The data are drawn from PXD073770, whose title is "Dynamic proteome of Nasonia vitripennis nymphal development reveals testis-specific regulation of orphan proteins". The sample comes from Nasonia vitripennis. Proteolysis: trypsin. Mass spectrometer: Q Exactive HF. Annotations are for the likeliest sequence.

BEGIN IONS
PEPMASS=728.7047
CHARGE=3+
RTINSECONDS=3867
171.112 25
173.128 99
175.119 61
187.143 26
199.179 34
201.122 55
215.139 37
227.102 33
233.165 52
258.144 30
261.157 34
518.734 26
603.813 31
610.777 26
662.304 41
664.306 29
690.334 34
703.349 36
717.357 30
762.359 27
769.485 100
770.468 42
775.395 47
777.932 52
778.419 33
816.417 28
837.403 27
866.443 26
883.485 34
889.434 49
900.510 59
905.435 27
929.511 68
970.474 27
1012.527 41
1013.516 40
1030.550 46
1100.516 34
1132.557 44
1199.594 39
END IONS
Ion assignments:
769.485,y7
929.511,y8
1030.550,y9
201.122,y2-NH3
1013.516,y9-NH3
662.304,b6-NH3
775.395,b7-NH3
889.434,b8-NH3
518.734,b9-NH3^2
Suggested sequence: QWGGHLINM(+15.99)TTC(+57.02)PEVILAK, probability 0.60